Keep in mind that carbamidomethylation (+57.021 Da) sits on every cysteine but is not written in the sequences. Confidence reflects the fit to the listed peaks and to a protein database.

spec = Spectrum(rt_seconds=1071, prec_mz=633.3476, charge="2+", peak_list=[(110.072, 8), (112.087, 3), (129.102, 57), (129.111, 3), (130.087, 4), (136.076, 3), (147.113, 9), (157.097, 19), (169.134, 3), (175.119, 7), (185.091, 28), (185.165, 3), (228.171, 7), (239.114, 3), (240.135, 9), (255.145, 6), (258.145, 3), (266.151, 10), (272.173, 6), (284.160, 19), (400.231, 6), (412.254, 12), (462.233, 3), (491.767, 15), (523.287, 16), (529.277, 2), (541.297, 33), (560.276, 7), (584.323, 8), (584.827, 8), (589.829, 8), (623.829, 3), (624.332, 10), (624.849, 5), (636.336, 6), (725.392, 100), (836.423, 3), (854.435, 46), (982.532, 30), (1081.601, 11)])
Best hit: SPVKEPVEQPR 99%
Modified residues: none; Theoretical neutral mass: 1264.6776 Da; Intensity explained: 76%; Cleavages seen: 9 of 10; Protein: Msx2-interacting protein (SPEN, Q96T58); Taxon: Homo sapiens; Measured neutral mass: 1264.681 Da; Residues the ladder does not order: P6-V7
Fragment annotation:
112.087 → R-NH3 immonium
157.097 → a2+
175.119 → y1+
185.091 → b2+
228.171 → VK internal
240.135 → KE-H2O internal
255.145 → y2-NH3+
258.145 → KE internal
266.151 → b3-H2O+
272.173 → y2+
284.160 → b3+
400.231 → y3+
412.254 → b4+
491.767 → y8++
523.287 → b5-H2O+
529.277 → y4+
541.297 → b5+
589.829 → y10++
624.332 → p-H2O++
725.392 → y6+
836.423 → y7-H2O+
854.435 → y7+
982.532 → y8+
1081.601 → y9+

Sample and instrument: Taxon: Homo sapiens. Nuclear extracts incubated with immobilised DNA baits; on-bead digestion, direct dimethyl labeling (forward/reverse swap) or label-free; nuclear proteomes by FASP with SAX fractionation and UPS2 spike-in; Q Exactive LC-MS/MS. Sample details: method: label-free. Protein cleavage by trypsin. Fragmented using HCD.